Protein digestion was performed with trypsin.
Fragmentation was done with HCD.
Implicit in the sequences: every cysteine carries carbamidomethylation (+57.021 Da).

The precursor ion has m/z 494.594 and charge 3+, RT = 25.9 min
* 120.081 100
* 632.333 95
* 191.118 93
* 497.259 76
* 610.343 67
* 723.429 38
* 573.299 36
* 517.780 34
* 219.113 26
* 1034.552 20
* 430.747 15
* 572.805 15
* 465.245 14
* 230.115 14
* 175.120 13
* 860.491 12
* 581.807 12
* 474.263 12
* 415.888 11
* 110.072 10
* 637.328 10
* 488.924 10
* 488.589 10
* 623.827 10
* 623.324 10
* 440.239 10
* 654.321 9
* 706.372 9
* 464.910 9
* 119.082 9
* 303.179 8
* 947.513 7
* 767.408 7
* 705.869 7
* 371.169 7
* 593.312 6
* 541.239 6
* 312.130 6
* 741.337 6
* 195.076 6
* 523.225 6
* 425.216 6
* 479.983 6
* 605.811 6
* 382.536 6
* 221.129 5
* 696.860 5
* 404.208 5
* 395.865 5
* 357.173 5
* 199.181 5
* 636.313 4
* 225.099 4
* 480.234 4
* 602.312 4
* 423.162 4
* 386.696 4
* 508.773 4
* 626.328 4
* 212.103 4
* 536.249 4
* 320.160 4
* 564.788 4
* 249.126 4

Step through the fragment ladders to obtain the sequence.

The neutral mass calculated from the precursor m/z 494.594 and charge 3+ is 1480.760 Da.

We read the y series from the C-terminus, starting from water plus a proton (19.018):
y1 175.120: +156.102 = R
y2 303.179: +128.059 = Q
y3 440.239: +137.060 = H
y4 497.259: +57.020 = G
y5 610.343: +113.084 = L/I
y6 723.429: +113.086 = L/I
y7 860.491: +137.062 = H
y8 947.513: +87.022 = S
y9 1034.552: +87.039 = S
Difference between MH+ and the last y ion: 447.22 = residues not identified by this step

For the b series, read from the N-terminus and start from a proton (1.007):
b2 219.113: +218.106 = a mass that would fit A + F
b3 320.160: +101.047 = T

From b 320.160, y 1034.552 and the neutral mass: 128.06 = Q

From these steps alone: [218.106]TQSSHLLGHQR. Each L may be isoleucine.

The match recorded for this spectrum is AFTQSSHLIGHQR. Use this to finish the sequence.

- AF: calculated 218.106, observed 218.106
Peptide mass: 1480.754 Da (calculated).

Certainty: secure, 99%
Assigned peaks:
120.081 immonium F
632.333 y11(2+)
191.118 a2
497.259 y4
610.343 y5
723.429 y6
573.299 y10-NH3(2+)
517.780 y9(2+)
219.113 b2
1034.552 y9
430.747 y7(2+)
572.805 y10-H2O(2+)
230.115 internal TQ
175.120 y1
860.491 y7
581.807 y10(2+)
474.263 y8(2+)
110.072 immonium H
488.924 p-H2O(3+) 13C
488.589 p-H2O(3+)
623.827 y11-H2O(2+) 13C
623.324 y11-H2O(2+)
440.239 y3
706.372 y12(2+) 13C
303.179 y2
947.513 y8
705.869 y12(2+)
371.169 b7-H2O(2+)
593.312 y5-NH3
312.130 internal SSH
741.337 b7-H2O
425.216 internal SSHL
221.129 internal FT-CO
696.860 y12-H2O(2+)
225.099 internal SH
480.234 y4-NH3
508.773 y9-H2O(2+)
212.103 internal TQ-H2O
320.160 b3
249.126 internal FT